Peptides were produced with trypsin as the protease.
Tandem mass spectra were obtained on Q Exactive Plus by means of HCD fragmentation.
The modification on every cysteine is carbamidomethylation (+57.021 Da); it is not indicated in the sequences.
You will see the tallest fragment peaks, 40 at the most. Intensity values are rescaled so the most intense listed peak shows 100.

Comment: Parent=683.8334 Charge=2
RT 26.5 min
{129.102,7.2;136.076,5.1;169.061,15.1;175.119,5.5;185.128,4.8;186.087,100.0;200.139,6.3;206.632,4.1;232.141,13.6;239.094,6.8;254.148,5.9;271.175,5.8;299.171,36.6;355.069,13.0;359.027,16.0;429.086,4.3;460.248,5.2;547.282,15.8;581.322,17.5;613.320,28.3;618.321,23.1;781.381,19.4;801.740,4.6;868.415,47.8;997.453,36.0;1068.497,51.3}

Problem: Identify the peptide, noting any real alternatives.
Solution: ANIAESYASVEGR, 0.99

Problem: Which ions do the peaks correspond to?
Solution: 136.076 is Imm-Y, 169.061 is b2-17, 175.119 is y1, 185.128 is internal IA, 186.087 is b2, 232.141 is y2, 271.175 is a3, 299.171 is b3, 460.248 is y4, 547.282 is y5, 618.321 is y6, 781.381 is y7, 868.415 is y8, 997.453 is y9, 1068.497 is y10